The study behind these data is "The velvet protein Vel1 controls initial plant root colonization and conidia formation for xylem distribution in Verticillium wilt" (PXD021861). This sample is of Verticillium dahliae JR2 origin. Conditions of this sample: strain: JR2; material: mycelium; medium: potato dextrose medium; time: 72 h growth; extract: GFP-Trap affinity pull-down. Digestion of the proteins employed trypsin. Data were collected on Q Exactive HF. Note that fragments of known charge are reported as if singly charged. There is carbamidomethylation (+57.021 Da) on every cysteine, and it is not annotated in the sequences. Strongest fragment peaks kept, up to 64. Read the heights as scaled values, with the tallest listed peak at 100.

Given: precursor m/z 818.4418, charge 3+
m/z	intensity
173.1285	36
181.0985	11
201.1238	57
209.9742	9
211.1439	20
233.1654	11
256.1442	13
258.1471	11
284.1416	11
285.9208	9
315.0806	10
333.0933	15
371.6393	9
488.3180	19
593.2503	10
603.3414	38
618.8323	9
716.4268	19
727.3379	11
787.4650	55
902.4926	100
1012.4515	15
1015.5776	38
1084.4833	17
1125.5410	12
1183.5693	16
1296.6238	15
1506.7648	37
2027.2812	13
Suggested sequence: SLLPEGSSPSLQEILDALDVTLR, 0.90
Mods: none | Monoisotopic mass: 2452.3061 Da | Error: -1.0 ppm | Bond coverage: 7 of 22 | Order not shown by the fragments: S1-L2, L3-I14, V20-R23
Peak labels:
173.1285  a2
201.1238  b2
211.1439  internal LP
488.3180  y4
603.3414  y5
716.4268  y6
787.4650  y7
902.4926  y8
1015.5776  y9